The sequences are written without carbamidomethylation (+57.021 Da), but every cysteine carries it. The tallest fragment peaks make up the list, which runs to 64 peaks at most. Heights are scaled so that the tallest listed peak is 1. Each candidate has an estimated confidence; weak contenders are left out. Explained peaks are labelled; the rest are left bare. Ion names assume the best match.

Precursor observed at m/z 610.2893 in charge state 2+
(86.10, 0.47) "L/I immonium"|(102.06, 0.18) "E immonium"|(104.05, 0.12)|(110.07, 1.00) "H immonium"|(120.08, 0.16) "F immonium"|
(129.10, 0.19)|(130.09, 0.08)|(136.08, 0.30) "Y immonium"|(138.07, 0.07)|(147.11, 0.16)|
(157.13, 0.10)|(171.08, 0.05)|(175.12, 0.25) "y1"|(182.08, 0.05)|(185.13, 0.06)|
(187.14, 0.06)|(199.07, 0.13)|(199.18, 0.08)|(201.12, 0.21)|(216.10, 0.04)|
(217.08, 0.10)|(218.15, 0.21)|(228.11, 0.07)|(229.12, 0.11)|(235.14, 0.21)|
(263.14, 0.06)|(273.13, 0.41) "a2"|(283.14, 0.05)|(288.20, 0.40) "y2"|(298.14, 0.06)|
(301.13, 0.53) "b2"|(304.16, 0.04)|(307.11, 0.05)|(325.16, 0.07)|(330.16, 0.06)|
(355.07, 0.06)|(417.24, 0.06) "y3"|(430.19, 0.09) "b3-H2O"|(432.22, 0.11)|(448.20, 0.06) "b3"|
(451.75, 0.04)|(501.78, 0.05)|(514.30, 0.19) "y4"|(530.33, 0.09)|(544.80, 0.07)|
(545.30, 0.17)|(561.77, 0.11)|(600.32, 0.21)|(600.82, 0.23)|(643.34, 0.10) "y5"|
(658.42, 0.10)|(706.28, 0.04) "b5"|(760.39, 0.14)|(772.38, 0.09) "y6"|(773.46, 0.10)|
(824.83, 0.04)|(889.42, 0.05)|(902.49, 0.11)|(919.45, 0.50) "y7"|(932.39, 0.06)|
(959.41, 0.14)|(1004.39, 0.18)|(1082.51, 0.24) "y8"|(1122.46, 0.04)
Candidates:
1) HYFEEPELR	99%
Modified residues: none
Molecular formula: C56H78N14O17
Calculated monoisotopic mass: 1218.5669 Da
Explained intensity: 53%
Protein: Cleavage and polyadenylation specificity factor subunit 1 (CPSF1, Q10570)
Position in protein: 121-129
Order not fixed by the main ion series: none

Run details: Species: Homo sapiens. Nuclear extracts incubated with immobilised DNA baits; on-bead digestion, direct dimethyl labeling (forward/reverse swap) or label-free; nuclear proteomes by FASP with SAX fractionation and UPS2 spike-in; Q Exactive LC-MS/MS. Sample details: strain: K562; treatment: none (nuclear proteome); extract: nuclear extract, FASP digest; method: label-free, SAX fractionation; fraction: SAX pH 4. The technique used to fragment the peptides was HCD.